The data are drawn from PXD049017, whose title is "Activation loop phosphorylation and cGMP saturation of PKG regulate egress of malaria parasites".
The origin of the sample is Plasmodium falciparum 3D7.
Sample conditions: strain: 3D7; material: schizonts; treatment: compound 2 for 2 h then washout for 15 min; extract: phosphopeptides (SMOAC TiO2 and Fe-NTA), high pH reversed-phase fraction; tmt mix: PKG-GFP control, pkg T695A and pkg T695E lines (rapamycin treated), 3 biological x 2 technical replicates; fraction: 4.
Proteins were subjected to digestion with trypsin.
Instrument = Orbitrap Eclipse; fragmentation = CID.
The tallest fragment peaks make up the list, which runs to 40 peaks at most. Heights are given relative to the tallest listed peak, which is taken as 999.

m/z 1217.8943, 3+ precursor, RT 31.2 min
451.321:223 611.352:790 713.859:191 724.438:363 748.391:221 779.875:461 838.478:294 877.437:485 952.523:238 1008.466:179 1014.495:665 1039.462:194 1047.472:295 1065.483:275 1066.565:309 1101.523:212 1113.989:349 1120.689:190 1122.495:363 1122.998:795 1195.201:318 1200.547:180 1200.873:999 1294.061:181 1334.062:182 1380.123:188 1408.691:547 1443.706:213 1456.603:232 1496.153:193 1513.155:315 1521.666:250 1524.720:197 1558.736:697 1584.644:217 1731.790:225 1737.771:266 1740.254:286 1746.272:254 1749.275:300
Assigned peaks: 451.321 [y1]; 611.352 [y2]; 724.438 [y3]; 838.478 [y4]; 952.523 [y5]; 1066.565 [y6]; 1408.691 [y9]; 1047.472 [y15^2]; 748.391 [b4]; 877.437 [b5]; 1014.495 [b6]; 1101.523 [b7]; 1443.706 [b10]; 1558.736 [b11]; 779.875 [b11^2]; 1122.495 [b17^2]; 1113.989 [b17-NH3^2]; 1122.998 [b17^2 13C]
Leading candidate: (tmtpro)-TNNNEHSQTLDNNNNNDNNNNNNIC(cam)K(tmtpro)
Certainty: firm
Modifications: a TMTpro tag on the N-terminus, carbamidomethylation on C25 and a TMTpro tag on K26
Formula: C130[13C]14H229N47[15N]4O58S
Error: +0.0 ppm
Explained intensity: 56%
Cleavages seen: 13 of 25
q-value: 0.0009
Protein's organism: Plasmodium falciparum
Order not fixed by the main ion series: T1-N4, Q8-L10, N12-D17